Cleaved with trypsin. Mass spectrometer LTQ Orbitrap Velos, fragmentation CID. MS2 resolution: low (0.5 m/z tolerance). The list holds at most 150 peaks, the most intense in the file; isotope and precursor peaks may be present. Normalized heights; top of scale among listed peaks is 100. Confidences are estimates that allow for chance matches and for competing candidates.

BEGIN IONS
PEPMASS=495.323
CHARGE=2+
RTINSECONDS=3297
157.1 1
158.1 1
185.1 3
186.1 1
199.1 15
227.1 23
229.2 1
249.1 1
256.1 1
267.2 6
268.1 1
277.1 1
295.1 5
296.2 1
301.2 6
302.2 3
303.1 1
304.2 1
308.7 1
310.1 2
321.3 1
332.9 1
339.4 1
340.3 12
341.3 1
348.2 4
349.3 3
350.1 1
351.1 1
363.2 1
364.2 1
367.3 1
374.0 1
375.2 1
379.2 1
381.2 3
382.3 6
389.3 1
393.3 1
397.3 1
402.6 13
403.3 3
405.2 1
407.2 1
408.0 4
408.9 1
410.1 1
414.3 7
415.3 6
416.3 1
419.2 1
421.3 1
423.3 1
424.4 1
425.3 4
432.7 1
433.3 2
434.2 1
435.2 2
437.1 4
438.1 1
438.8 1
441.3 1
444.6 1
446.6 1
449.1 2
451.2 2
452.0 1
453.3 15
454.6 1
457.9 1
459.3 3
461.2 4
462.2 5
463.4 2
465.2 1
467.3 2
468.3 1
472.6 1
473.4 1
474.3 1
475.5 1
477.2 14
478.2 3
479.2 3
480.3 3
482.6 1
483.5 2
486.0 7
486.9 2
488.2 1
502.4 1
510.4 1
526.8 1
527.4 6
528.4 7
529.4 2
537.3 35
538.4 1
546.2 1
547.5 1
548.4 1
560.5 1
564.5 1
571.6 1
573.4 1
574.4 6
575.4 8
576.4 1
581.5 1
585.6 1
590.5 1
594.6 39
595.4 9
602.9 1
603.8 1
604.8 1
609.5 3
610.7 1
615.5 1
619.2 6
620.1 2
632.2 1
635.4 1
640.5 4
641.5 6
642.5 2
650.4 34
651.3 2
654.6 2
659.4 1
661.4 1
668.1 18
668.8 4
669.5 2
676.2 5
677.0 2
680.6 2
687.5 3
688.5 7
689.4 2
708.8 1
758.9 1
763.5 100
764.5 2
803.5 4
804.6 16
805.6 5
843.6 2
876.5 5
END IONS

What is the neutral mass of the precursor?
Result 988.631 Da; calc: (m/z − 1.00728) × 2.

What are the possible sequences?
ILILGVAYK
Confidence: 99%

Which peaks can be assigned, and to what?
a2 = 199.1, b2 = 227.1, b3 = 340.3, y3 = 381.2, a4 = 425.3, b4 = 453.3, y4 = 480.3, y5 = 537.3, y5 isotope = 538.4, b6 = 609.5, y6 = 650.4, y6 isotope = 651.3, b7 = 680.6, y7 = 763.5, y7 isotope = 764.5, b8 = 843.6, y8 = 876.5

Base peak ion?
At m/z 763.5 the ion is y7, which denotes the last 7 residues (ILGVAYK), charge 1+.

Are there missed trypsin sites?
Count: 0.

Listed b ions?
b2, b3, b4, b6, b7 and b8.